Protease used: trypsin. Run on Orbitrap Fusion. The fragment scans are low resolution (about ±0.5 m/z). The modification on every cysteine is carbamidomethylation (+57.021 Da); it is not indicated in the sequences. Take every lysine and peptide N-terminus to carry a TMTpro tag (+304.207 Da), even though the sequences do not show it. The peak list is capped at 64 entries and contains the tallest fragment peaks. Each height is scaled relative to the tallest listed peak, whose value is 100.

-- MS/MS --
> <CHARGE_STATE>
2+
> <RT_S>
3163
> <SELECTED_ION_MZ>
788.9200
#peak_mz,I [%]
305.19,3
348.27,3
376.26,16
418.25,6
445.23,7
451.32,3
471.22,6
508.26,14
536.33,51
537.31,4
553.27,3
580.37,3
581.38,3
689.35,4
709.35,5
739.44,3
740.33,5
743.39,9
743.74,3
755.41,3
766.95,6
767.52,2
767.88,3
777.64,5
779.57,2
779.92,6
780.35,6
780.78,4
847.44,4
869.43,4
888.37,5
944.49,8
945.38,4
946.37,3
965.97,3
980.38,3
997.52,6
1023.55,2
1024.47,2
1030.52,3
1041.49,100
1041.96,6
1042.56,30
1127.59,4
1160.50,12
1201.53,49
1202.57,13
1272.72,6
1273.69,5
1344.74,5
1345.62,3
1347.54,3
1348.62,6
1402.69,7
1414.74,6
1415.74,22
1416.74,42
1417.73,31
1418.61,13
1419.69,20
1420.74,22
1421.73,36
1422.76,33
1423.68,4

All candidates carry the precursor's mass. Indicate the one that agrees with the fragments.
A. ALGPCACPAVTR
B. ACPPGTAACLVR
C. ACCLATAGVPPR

Best fit: B
b and y ions matched in the spectrum: 4 for A, 10 for B and 5 for C.

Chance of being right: 0.99
Labelled peaks: y10 at 1041.49, b2 at 536.33, y11 at 1201.53, b1 at 376.26, a2 at 508.26, y11 isotope at 1202.57, y9 at 944.49, b11 at 1402.69, parent-H2O^2 at 779.92, b6 at 888.37, y9 isotope at 945.38, b2 isotope at 537.31, y8 at 847.44, y6 at 689.35, b8 at 1030.52, a1 at 348.27, y10-NH3 at 1024.47, y10-H2O at 1023.55